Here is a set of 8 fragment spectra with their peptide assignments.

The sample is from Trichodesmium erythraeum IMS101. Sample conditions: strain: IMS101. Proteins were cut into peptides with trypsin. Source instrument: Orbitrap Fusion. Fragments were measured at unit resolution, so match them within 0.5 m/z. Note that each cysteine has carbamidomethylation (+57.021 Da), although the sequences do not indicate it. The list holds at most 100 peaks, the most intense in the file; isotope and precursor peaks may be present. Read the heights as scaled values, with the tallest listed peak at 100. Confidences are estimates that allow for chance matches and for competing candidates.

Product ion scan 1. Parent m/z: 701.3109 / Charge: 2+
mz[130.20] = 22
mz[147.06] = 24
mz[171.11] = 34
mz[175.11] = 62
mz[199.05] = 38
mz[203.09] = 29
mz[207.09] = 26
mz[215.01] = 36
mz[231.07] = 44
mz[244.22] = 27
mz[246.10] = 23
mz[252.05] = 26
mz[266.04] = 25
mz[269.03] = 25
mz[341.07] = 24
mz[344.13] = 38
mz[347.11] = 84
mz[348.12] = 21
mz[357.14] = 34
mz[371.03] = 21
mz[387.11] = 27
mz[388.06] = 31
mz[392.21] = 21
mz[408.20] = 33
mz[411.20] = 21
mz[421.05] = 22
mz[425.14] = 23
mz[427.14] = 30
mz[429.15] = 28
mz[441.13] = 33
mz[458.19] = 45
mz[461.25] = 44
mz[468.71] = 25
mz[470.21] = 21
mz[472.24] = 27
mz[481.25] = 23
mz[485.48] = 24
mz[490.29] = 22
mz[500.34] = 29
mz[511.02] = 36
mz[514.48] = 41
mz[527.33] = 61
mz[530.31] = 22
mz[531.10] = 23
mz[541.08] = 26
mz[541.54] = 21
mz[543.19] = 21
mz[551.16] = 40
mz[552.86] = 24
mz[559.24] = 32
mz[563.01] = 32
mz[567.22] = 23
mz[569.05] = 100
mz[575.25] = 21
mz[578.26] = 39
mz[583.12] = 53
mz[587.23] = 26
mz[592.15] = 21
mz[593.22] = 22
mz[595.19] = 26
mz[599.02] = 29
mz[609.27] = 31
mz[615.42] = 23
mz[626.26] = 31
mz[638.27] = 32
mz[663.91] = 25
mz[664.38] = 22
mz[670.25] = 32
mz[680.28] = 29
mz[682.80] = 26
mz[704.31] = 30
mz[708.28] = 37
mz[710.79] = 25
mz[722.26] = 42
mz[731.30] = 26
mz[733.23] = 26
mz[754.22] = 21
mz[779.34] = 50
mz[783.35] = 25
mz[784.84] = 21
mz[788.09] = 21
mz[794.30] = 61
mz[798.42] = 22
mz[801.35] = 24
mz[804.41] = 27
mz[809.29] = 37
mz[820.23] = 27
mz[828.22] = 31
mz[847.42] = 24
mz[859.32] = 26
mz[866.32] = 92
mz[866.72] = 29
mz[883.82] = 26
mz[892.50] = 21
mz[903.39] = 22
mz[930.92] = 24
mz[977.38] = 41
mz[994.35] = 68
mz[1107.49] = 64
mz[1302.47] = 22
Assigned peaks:
175.11	y1 +R
347.11	y3 +GD
609.27	y5 +FD
708.28	y6 +V
779.34	y7 +A
866.32	y8 +S
994.35	y9 +Q
1107.49	y10 +L
408.20	b3 +M[+15.9949]M[+15.9949]L
592.15	y5-17
595.19	a5
First choice: M[+15.9949]M[+15.9949]LQSAVFDGDR (90%)
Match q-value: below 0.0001 | Precursor neutral mass: 1400.607 Da

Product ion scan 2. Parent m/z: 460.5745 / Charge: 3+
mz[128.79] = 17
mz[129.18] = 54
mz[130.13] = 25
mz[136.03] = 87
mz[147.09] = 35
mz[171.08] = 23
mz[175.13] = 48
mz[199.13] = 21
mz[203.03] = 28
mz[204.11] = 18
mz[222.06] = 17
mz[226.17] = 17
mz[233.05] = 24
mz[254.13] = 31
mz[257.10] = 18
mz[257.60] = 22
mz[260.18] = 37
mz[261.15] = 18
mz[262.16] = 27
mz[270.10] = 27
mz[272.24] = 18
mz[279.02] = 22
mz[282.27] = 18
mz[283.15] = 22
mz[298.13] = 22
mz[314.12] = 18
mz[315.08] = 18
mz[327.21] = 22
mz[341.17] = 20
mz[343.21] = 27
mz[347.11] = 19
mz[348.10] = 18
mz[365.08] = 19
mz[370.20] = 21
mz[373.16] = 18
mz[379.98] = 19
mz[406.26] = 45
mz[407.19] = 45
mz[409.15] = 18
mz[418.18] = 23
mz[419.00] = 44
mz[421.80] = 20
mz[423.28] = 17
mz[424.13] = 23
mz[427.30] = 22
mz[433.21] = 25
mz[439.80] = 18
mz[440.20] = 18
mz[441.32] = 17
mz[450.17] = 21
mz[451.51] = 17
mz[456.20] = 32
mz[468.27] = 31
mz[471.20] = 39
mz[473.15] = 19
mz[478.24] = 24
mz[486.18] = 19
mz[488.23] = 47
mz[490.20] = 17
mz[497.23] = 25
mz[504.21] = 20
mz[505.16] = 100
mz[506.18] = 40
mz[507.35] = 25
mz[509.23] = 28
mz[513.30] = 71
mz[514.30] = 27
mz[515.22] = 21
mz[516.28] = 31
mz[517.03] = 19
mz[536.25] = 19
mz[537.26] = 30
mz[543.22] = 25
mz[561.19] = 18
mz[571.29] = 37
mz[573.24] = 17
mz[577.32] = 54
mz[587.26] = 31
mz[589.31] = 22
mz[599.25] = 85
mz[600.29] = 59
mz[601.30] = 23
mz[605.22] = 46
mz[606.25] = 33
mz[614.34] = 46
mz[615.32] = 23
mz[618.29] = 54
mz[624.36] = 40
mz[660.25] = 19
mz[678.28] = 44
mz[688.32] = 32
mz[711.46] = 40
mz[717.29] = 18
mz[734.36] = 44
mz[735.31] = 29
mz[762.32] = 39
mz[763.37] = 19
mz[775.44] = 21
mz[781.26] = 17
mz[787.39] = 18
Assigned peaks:
147.09	y1 +K
260.18	y2 +L
577.32	y5 +GLM[+15.9949]
678.28	y6 +T
775.44	y7 +P
279.02	b2 +MM[+15.9949]
504.21	b4 +KP
605.22	b5 +T
486.18	b4-18
587.26	b5-18
407.19	y3 or b3
First choice: MM[+15.9949]KPTPTGLM[+15.9949]LK (85%); or M[+15.9949]MKPTPTGLM[+15.9949]LK (10%)
The peaks do not settle the modification site.
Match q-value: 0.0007 | Precursor neutral mass: 1378.702 Da

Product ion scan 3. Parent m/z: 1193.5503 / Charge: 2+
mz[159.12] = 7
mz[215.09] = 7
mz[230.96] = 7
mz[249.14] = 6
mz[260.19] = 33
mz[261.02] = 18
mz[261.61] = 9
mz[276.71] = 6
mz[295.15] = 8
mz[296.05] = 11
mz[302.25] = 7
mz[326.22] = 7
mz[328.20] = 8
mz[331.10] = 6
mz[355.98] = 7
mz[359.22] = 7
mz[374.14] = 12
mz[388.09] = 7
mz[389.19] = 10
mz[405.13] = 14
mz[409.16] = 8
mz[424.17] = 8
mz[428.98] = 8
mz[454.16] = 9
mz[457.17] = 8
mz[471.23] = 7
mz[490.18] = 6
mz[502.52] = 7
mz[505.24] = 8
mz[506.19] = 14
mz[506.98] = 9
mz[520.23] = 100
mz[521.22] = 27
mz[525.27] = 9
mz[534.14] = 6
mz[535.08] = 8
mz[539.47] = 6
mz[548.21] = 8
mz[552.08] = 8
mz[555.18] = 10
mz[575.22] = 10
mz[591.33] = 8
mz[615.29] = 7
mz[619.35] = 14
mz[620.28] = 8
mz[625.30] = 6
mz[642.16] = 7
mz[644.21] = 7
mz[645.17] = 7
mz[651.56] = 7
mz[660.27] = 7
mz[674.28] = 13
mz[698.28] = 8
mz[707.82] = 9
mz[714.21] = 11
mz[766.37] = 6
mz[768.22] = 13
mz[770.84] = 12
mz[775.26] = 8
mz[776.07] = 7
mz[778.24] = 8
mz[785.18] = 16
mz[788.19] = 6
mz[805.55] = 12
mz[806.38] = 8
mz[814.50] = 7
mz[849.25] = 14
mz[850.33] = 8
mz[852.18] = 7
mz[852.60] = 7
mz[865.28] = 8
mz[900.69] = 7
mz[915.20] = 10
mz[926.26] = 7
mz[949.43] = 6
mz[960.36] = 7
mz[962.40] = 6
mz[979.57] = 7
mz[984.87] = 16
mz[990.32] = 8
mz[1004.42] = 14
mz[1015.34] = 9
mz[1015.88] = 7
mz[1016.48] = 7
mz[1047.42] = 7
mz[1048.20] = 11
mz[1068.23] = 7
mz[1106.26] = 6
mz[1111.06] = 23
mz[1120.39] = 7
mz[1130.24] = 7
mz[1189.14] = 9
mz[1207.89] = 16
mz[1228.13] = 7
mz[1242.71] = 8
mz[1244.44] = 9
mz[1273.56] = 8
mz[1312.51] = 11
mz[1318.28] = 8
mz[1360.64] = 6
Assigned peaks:
260.19	y2 +LK
520.23	y4 +PY
805.55	y6 +WV
1004.42	y8 +AQ
405.13	b3 +M[+15.9949]EQ
506.19	b4 +T
849.25	b7 +LDD
962.40	b8 +I
388.09	b3-17
249.14	a2
591.33	a5
619.35	y5 or b5
159.12	Imm-W
521.22	y4 isotope
850.33	b7 isotope
First choice: M[+15.9949]EQTLDDISM[+15.9949]GEAQWVPYLK (99%)
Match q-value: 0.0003 | Precursor neutral mass: 2385.086 Da

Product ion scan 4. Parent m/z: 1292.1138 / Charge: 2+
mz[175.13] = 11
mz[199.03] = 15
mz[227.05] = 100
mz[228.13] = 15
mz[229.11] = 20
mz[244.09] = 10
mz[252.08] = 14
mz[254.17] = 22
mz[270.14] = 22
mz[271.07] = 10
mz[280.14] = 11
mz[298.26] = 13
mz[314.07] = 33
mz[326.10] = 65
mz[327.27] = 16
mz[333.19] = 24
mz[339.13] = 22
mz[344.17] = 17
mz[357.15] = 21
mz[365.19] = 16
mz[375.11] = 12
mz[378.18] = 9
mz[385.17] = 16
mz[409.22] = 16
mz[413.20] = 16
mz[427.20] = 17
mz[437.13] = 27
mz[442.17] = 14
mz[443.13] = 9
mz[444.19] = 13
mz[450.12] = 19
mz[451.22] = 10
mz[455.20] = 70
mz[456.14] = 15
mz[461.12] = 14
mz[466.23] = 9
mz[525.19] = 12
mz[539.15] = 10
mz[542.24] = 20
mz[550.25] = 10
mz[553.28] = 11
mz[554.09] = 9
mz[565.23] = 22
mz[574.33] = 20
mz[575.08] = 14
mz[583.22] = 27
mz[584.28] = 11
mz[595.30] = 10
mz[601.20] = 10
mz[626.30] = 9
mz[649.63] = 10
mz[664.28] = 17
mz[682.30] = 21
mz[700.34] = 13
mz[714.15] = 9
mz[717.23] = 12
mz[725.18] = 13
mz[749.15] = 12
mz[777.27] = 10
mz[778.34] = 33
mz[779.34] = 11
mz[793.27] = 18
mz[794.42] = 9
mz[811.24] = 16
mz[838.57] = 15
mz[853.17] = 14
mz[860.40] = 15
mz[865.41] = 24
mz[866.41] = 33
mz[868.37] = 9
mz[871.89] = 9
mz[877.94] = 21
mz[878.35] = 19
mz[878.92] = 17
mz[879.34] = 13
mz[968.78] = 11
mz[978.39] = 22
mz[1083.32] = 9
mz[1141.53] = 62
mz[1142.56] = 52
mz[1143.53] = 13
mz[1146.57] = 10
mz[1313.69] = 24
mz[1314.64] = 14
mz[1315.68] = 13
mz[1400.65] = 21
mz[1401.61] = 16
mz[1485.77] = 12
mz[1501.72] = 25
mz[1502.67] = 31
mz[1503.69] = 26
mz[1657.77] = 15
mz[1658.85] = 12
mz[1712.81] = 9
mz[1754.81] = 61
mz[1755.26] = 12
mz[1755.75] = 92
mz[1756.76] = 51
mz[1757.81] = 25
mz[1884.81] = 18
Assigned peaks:
175.13	y1 +R
333.19	y3 +GT
461.12	y4 +Q
574.33	y5 +I
778.34	y7 +GF
865.41	y8 +S
978.39	y9 +L
1141.53	y10 +Y
1313.69	y12 +GD
1400.65	y13 +S
1501.72	y14 +T
1657.77	y16 +GV
1754.81	y17 +P
877.94	y17^2
375.11	b4
601.20	b6 +PE
700.34	b7 +V
270.14	b3-18
357.15	b4-18
583.22	b6-18
682.30	b7-18
811.24	b8-18
444.19	a5 or y4-17
584.28	b6-18 isotope
779.34	y7 isotope
1142.56	y10 isotope
1314.64	y12 isotope
1401.61	y13 isotope
1658.85	y16 isotope
First choice: EGTSPEVEPGVTSGDYLSGFIQGTR (99%)
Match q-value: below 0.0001 | Precursor neutral mass: 2582.213 Da

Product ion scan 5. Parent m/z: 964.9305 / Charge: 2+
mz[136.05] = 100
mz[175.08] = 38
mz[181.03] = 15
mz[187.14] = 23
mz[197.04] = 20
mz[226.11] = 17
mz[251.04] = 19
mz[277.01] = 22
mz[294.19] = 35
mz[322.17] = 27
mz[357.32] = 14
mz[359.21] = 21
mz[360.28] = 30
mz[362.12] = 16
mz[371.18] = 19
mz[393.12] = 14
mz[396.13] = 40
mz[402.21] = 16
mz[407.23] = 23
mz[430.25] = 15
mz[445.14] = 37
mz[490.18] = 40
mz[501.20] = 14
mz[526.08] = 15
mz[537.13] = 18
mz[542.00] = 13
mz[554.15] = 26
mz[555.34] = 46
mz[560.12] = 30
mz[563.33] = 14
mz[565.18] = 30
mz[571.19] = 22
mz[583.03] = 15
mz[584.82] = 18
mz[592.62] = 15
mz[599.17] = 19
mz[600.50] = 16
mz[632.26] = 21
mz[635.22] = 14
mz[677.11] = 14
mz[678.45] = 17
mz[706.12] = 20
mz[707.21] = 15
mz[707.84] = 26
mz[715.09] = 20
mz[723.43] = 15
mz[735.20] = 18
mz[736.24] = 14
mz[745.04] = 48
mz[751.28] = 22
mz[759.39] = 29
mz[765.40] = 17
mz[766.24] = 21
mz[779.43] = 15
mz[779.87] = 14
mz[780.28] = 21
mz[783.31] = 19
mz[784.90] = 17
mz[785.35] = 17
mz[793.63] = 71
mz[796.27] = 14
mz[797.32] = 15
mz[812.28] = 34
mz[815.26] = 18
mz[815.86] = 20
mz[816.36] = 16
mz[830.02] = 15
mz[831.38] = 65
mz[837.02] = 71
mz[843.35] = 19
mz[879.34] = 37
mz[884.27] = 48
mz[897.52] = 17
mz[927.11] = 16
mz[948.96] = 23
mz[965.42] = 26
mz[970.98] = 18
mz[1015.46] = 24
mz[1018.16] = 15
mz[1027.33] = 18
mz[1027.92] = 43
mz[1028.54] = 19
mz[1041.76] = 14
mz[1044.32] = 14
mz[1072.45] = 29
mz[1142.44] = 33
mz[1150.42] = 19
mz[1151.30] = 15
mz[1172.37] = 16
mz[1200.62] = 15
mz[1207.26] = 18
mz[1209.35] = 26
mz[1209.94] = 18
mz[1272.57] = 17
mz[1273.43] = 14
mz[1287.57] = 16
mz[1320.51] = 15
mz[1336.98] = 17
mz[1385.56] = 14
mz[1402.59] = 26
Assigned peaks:
175.08	y1 +R
359.21	y3 +AL
635.22	y5 +M[+15.9949]E
879.34	y7 +ED
490.18	y8^2 +V
723.43	b6
362.12	b3-18
136.05	Imm-Y
First choice: ESYTLENNVEDM[+15.9949]EALR (90%)
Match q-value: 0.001 | Precursor neutral mass: 1927.846 Da

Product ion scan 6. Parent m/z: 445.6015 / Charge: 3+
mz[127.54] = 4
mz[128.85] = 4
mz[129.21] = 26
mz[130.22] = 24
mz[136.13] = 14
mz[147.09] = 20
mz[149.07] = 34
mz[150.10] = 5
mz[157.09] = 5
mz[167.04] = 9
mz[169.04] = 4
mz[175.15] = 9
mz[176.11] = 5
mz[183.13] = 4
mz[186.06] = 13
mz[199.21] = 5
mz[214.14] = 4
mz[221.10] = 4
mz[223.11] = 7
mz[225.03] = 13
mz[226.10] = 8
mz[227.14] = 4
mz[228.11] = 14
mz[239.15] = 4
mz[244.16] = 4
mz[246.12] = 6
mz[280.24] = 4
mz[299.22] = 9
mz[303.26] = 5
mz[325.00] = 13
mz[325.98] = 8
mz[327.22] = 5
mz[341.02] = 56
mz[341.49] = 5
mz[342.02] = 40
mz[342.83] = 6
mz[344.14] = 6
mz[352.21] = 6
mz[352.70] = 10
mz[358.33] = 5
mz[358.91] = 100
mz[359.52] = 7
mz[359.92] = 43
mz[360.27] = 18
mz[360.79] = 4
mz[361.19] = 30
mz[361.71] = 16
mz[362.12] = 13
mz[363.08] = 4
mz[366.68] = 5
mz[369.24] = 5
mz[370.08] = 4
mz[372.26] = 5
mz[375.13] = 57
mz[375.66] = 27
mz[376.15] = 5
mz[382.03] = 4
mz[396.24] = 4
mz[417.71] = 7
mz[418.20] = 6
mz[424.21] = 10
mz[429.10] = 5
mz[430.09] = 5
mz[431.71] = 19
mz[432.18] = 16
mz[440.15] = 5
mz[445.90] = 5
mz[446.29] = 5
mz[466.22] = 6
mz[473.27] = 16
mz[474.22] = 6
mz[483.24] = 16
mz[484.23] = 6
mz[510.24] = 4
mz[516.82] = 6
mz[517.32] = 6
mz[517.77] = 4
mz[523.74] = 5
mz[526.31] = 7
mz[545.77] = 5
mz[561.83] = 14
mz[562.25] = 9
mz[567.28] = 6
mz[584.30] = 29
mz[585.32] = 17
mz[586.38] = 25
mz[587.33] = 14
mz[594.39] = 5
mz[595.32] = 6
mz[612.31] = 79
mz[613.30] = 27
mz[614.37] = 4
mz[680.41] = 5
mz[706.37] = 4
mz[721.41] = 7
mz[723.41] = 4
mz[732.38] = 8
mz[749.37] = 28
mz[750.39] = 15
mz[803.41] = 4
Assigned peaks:
147.09	y1 +K
246.12	y2 +V
303.26	y3 +G
360.27	y4 +G
473.27	y5 +L
586.38	y6 +L
723.41	y7 +H
369.24	b3 +RIV
483.24	b4 +N
612.31	b5 +E
749.37	b6 +H
375.13	b6^2
431.71	b7^2 +L
228.11	y2-18
352.21	b3-17
466.22	b4-17
732.38	b6-17
584.30	a5
474.22	y5 isotope
484.23	b4 isotope
613.30	b5 isotope
750.39	b6 isotope
First choice: RIVNEHLLGGVK (99%)
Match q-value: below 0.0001 | Precursor neutral mass: 1333.783 Da

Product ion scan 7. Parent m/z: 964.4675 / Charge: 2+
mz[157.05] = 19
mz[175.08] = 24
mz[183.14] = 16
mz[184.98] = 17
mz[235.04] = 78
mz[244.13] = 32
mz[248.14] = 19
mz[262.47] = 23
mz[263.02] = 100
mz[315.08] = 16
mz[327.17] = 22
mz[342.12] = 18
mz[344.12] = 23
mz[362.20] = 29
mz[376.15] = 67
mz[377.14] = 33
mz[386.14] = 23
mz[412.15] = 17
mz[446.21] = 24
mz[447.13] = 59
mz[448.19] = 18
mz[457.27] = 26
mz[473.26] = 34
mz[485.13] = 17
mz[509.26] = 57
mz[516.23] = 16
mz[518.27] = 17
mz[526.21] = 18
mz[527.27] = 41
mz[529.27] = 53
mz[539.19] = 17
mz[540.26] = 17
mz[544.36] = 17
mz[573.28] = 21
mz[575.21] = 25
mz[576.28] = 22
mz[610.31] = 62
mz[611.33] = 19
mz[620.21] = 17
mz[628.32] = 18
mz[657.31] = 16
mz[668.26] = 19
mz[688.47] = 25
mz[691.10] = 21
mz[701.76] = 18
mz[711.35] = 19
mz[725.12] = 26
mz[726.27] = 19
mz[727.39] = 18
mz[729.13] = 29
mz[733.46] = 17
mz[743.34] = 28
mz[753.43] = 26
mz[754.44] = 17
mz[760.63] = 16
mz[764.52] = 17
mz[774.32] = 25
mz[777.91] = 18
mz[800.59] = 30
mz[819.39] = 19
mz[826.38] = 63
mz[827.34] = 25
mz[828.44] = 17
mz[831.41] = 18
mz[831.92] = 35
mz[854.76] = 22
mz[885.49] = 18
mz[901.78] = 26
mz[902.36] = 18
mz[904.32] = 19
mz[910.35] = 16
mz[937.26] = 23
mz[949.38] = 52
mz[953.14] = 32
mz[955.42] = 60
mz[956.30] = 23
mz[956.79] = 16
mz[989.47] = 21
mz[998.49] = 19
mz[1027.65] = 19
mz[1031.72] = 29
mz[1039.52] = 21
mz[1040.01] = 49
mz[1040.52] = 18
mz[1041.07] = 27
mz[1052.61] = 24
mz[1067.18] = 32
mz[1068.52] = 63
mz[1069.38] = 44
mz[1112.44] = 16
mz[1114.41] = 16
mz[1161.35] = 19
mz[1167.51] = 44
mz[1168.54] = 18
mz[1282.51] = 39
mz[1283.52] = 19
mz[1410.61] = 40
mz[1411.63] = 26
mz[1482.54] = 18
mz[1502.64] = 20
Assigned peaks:
248.14	y2 +TK
362.20	y4 +GG
509.26	y5 +F
610.31	y6 +T
826.38	y8 +TD
1068.52	y10 +IE
1167.51	y11 +V
1282.51	y12 +D
1410.61	y14 +GA
263.02	b2 +DF
376.15	b3 +L
447.13	b4 +A
518.27	b5 +A
575.21	b6 +G
344.12	y4-18
628.32	b7-18
743.34	b8-18
235.04	a2
448.19	b4 isotope
611.33	y6 isotope
827.34	y8 isotope
1069.38	y10 isotope
1168.54	y11 isotope
1283.52	y12 isotope
1411.63	y14 isotope
First choice: DFLAAGADVIETDTFGGTK (99%)
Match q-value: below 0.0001 | Precursor neutral mass: 1926.920 Da

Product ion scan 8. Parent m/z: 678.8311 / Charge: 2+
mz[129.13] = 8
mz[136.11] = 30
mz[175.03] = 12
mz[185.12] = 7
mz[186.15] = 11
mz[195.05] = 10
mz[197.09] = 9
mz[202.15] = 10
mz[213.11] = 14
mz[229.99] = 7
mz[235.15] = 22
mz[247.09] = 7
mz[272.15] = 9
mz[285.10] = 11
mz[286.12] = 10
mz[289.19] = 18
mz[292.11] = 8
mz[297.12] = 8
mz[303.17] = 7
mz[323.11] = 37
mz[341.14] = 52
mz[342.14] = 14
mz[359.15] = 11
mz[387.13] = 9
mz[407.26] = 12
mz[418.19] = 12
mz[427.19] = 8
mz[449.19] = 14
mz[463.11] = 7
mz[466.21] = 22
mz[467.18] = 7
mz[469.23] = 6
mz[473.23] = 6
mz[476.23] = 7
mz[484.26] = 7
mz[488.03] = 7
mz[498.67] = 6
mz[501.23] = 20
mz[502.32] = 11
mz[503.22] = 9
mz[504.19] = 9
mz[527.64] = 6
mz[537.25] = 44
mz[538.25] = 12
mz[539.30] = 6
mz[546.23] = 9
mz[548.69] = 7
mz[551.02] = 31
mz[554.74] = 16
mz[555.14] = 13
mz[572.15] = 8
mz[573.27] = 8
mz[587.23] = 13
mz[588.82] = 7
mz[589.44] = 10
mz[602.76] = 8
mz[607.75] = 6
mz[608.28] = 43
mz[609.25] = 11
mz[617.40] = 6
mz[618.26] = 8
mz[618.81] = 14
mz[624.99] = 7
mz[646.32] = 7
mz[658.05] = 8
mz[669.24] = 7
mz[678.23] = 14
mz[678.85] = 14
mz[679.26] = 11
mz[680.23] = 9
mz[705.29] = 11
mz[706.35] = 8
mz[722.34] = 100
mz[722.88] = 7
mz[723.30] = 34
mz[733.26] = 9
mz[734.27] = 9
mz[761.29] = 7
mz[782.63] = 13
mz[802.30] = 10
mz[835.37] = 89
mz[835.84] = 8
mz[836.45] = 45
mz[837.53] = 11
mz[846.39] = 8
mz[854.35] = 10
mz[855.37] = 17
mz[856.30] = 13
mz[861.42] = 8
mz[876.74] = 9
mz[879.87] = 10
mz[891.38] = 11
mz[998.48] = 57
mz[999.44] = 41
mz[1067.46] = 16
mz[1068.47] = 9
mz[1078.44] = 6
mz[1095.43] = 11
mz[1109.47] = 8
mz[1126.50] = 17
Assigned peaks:
175.03	y1 +R
303.17	y2 +Q
466.21	y3 +Y
537.25	y4 +A
608.28	y5 +A
722.34	y6 +N
835.37	y7 +L
418.19	y7^2
998.48	y8 +Y
1126.50	y9 +Q
359.15	b3 +ETQ
891.38	b8
285.10	y2-18
449.19	y3-17
705.29	y6-17
1109.47	y9-17
213.11	b2-18
341.14	b3-18
504.19	b4-18
617.40	b5-18
618.26	b5-17
802.30	b7-18
136.11	Imm-Y
467.18	y3 isotope
538.25	y4 isotope
609.25	y5 isotope
999.44	y8 isotope
First choice: ETQYLNAAYQR (99%)
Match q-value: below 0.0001 | Precursor neutral mass: 1355.648 Da